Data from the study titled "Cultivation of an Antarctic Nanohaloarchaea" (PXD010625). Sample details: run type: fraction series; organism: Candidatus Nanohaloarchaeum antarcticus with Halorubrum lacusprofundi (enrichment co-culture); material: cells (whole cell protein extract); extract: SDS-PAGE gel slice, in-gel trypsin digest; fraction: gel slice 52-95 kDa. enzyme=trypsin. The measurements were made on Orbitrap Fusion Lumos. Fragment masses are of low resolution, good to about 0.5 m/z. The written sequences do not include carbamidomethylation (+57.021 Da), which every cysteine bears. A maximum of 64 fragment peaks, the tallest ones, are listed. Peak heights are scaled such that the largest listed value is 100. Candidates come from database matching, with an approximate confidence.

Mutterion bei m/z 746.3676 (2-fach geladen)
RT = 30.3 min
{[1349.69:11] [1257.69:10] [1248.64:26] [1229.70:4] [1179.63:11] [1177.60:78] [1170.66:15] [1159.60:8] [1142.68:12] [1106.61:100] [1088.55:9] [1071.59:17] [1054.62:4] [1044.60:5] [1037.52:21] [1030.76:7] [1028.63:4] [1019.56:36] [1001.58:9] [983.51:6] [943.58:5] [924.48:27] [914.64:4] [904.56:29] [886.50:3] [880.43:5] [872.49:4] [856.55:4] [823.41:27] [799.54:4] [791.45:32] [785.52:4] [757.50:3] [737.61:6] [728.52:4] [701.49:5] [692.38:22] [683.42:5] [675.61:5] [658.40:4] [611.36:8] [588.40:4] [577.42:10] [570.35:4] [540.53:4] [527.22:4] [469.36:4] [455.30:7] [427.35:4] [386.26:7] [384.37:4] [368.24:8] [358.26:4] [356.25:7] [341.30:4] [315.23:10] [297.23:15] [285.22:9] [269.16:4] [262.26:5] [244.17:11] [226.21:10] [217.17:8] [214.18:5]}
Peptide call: AATAASDLVDRVSES
Confidence in the match: very strong, 99%
Other possibilities: none
Mods: none | Elemental formula: C60H102N18O26 | Precursor mass error: -0.4 ppm | Share of listed intensity explained: 72% | Measured neutral mass: 1490.721 Da
Fragment ions: y5 (577.42), y6 (692.38), y7 (791.45), y8 (904.56), y9 (1019.56), y10 (1106.61), y11 (1177.60), y12 (1248.64), y13 (1349.69), y13(2+) (675.61), b3 (244.17), b4 (315.23), b5 (386.26), b7 (588.40), b8 (701.49), b11 (1071.59), b12 (1170.66), b13 (1257.69), y2-H2O (217.17), y8-H2O (886.50), y9-H2O (1001.58), y10-H2O (1088.55), y11-H2O (1159.60), b3-H2O (226.21), b4-H2O (297.23), b5-H2O (368.24), b6-H2O (455.30), b7-H2O (570.35), b8-H2O (683.42), b11-NH3 (1054.62), a5 (358.26), a12 (1142.68), a13 (1229.70), p-H2O(2+) (737.61)